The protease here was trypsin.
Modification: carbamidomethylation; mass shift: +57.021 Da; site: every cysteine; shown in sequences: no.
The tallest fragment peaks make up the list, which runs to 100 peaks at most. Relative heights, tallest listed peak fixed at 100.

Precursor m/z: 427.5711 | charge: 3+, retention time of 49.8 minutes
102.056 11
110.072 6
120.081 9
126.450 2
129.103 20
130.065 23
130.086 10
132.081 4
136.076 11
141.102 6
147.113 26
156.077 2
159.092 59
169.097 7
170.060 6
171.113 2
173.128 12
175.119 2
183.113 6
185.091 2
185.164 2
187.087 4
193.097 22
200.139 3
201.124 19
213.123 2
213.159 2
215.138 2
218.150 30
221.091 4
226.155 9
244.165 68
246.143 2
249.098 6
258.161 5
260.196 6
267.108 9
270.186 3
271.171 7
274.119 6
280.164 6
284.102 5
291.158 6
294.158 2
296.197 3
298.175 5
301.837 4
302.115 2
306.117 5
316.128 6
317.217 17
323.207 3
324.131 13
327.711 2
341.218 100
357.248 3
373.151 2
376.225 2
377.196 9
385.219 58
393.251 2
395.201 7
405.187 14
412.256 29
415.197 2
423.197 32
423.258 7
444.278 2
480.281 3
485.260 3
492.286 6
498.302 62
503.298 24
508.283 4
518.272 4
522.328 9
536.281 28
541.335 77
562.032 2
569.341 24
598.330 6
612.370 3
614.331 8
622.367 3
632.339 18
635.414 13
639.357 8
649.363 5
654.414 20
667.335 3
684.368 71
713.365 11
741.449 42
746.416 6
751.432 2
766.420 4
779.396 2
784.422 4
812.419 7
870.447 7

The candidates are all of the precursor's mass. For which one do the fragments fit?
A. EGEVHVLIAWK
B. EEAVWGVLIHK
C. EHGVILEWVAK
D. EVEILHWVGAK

Answer: C (EHGVILEWVAK).

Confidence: 99%
Ions assigned: 102.056 [a1]; 110.072 [imm H]; 129.103 [y1-H2O]; 130.086 [y1-NH3]; 147.113 [y1]; 159.092 [imm W]; 200.139 [y2-H2O]; 201.124 [y2-NH3]; 218.150 [y2]; 249.098 [b2-H2O]; 267.108 [b2]; 294.158 [internal HGV]; 306.117 [b3-H2O]; 317.217 [y3]; 324.131 [b3]; 395.201 [a4]; 405.187 [b4-H2O]; 415.197 [internal EWV]; 423.197 [b4]; 503.298 [y4]; 508.283 [a5]; 518.272 [b5-H2O]; 536.281 [b5]; 614.331 [y5-H2O]; 632.339 [y5]; 649.363 [b6]